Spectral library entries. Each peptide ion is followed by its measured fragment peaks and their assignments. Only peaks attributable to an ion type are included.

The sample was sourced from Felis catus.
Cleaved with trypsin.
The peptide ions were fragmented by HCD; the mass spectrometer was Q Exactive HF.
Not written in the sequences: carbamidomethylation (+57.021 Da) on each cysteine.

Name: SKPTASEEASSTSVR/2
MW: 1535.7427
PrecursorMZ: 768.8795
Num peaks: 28
173.092 5 int TA
175.119 21 y1
198.124 16 b2-H2O
199.108 48 b2-NH3
216.135 42 b2
252.135 37 int PTA-H2O
270.145 22 int PTA
357.177 13 int PTAS
361.220 7 y3
462.268 7 y4
486.221 8 b10-NH3^2
549.299 13 y5
615.262 7 int PTASEE
636.332 30 y6
652.310 17 y13-H2O^2
661.316 77 y13^2
707.369 44 y7
725.363 7 y14^2
836.412 46 y8
965.455 33 y9
1034.474 6 y10-H2O
1052.487 74 y10
1105.516 5 y11-H2O
1123.524 71 y11
1206.563 6 y12-H2O
1224.572 48 y12
1303.614 9 y13-H2O
1321.626 100 y13
Chance of being right: 99%

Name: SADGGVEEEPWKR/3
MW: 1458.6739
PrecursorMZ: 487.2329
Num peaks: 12
102.055 10 immonium E
131.082 100 a2
159.077 39 b2
175.119 31 y1
230.077 34 int DGG
293.677 8 y4^2
478.236 10 y7-H2O^2
586.346 40 y4
715.388 13 y5
844.431 17 y6
955.459 8 y7-H2O
973.474 30 y7
Chance of being right: 99%

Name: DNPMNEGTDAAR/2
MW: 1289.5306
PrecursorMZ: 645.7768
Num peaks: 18
102.055 9 immonium E
158.093 17 y1-NH3
175.119 100 y1
213.050 8 b2-NH3
230.078 38 b2
287.133 11 y6-NH3^2
310.104 10 b3-NH3
317.193 36 y3
327.129 11 b3
343.144 15 int NPM
531.238 11 y10^2
590.290 41 y6
719.333 21 y7
816.348 13 y8-NH3
833.375 65 y8
947.384 10 y9-NH3
964.414 33 y9
1061.469 20 y10
Chance of being right: 99%